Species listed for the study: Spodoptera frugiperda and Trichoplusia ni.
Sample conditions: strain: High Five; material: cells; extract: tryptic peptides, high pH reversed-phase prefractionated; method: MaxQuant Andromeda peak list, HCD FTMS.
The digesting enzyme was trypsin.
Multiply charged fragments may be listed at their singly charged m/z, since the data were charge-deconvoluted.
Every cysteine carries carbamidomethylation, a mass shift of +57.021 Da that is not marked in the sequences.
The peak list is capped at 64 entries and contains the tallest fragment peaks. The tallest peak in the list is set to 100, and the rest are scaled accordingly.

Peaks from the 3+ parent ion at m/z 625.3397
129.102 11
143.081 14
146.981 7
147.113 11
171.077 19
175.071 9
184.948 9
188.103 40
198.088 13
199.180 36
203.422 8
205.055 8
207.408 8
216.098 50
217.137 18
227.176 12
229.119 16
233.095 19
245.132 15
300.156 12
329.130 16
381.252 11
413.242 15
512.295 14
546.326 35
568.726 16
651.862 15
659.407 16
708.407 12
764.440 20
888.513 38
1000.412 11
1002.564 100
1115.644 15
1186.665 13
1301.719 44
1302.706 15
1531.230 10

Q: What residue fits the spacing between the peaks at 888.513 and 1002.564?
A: The gap amounts to 114.051; the matching residue is asparagine (N) at residue mass 114.043.

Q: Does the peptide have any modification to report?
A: None.

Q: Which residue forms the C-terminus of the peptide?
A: K = lysine.

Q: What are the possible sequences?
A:
1. NTMLIDALNTQIGDVKK 99%

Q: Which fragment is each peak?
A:
y1-H2O	129.102
y1	147.113
a2	188.103
b2-H2O	198.088
internal LI-CO	199.180
b2	216.098
internal ML-CO	217.137
internal LI	227.176
internal ID	229.119
internal TM	233.095
internal ML	245.132
internal IDA	300.156
b3-H2O	329.130
internal LIDA	413.242
y5	546.326
y6	659.407
y14++	764.440
y8	888.513
y9	1002.564
y10	1115.644
y11	1186.665
y12	1301.719

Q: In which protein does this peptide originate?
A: SFRICE_001332 (SFRICE_001332, A0A2H1VG09, Spodoptera frugiperda), residues 227 to 243 (shared; other genes: 3).

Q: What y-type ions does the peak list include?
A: y1, y5, y6, y8, y9, y10, y11, y12 and y14.